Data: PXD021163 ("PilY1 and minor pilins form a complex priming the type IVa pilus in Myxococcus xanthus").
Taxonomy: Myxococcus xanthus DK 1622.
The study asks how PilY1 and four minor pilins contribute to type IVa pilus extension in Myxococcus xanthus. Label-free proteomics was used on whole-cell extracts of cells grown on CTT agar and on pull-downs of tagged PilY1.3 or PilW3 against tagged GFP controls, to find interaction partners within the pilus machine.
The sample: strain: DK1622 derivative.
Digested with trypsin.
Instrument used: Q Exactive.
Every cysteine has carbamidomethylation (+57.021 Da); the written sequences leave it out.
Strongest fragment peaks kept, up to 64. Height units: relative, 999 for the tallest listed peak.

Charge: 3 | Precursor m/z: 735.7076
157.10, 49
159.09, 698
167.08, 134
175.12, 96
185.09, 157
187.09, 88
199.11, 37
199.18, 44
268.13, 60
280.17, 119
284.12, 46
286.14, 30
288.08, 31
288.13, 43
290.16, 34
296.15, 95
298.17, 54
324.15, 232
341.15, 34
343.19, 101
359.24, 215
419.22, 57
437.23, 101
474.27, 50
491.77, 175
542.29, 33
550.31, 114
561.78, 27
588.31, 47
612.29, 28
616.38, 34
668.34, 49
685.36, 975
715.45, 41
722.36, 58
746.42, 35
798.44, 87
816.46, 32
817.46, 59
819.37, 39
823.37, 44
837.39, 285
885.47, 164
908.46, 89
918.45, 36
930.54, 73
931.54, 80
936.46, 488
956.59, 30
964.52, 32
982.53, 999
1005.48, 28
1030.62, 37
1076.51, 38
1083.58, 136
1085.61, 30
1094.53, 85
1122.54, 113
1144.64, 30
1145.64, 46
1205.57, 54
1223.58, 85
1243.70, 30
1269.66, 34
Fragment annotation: 175.12 y1 | 359.24 y3 | 474.27 y4 | 588.31 y5 | 685.36 y6 | 343.19 y6^2 | 798.44 y7 | 885.47 y8 | 982.53 y9 | 491.77 y9^2 | 1083.58 y10 | 542.29 y10^2 | 1269.66 y11 | 324.15 b2 | 437.23 b3 | 550.31 b4 | 722.36 b6 | 837.39 b7 | 936.46 b8 | 1122.54 b9 | 561.78 b9^2 | 1223.58 b10 | 612.29 b10^2 | 668.34 y6-NH3 | 964.52 y9-H2O | 419.22 b3-H2O | 918.45 b8-H2O | 1205.57 b10-H2O | 296.15 a2 | 908.46 a8 | 157.10 PS-CO internal | 167.08 PS-H2O internal | 185.09 PS internal | 199.11 TP internal | 280.17 PSI-H2O internal | 286.14 IGD internal | 288.08 GDD internal | 288.13 WT internal | 298.17 PSI internal | 159.09 Imm-W
Ranking: {"HWLIGDDVWTPSIPNDALR": "99%"}
Mods: none
Bonds covered: 15 of 18
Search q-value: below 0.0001
Protein's organism: Myxococcus xanthus
Observed mass: 2204.101 Da